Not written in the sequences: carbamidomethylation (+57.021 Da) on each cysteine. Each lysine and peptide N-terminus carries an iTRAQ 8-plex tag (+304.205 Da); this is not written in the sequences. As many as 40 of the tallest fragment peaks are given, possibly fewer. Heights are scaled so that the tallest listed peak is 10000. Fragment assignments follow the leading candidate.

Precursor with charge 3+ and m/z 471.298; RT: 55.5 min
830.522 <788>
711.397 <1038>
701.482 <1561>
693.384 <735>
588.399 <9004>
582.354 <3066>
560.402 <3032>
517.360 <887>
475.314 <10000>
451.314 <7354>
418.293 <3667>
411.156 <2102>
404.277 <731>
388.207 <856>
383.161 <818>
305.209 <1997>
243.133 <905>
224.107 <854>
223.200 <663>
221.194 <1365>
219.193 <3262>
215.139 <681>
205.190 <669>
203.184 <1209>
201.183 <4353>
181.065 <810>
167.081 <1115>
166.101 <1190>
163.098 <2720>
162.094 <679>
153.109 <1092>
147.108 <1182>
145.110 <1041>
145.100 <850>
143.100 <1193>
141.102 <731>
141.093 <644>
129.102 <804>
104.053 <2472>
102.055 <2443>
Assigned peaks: imm(E) at 102.06 | imm(M) at 104.05 | int(LE-CO) at 215.14 | int(LE) at 243.13 | whole tag at 305.21 | b1 at 418.29 | y1 at 451.31 | b2 at 475.31 | a3 at 560.40 | y2 at 582.35 | b3 at 588.40 | y3-H2O at 693.38 | b4 at 701.48 | y3 at 711.40 | b5 at 830.52
Suggested sequence: LGLLEMK [confident, 99%]
Chemical formula: C50[13C]14H114N14[15N]2O16S
Explained intensity: 61%
Backbone bonds with an ion: 6 of 6
Protein: N-alpha-acetyltransferase 15, NatA auxiliary subunit (PCOR1329_LOCUS39965, A0ABN9TKL8)
Precursor neutral mass: 1410.872 Da

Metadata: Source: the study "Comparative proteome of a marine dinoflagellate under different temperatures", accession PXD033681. The analysed material came from Prorocentrum donghaiense. Protease: trypsin. Run on Q Exactive, fragmented with HCD.